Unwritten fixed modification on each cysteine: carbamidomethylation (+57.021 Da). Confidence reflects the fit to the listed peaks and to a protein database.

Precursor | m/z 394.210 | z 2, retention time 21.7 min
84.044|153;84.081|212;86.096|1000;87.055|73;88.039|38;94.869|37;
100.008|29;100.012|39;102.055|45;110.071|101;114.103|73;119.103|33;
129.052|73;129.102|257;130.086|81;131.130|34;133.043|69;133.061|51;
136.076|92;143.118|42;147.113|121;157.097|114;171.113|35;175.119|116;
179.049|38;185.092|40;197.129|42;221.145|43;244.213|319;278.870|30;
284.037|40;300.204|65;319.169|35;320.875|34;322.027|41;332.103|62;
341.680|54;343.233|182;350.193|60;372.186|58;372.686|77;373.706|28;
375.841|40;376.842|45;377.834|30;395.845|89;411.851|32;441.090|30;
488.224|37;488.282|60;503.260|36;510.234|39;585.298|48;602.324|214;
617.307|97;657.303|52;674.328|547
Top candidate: LGNCPVK (99%)
Modified residues: only the fixed ones | Molecular formula: C33H58N10O10S | Explained intensity: 52% | Bonds covered: 5 of 6 | Precursor neutral mass: 786.405 Da | Order not shown by the fragments: P5-V6
Peaks accounted for:
84.081  immonium K-NH3
86.096  immonium L/I
87.055  immonium N
129.102  y1-H2O
130.086  y1-NH3
133.043  immonium C(cam)
143.118  a2
147.113  y1
171.113  b2
332.103  int(GNC)
343.233  y3
503.260  y4
617.307  y5
657.303  y6-NH3
674.328  y6

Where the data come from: Sample origin: Entamoeba histolytica HM-1:IMSS. Peptides were produced with trypsin as the protease. Analysis was carried out on Orbitrap Fusion Lumos.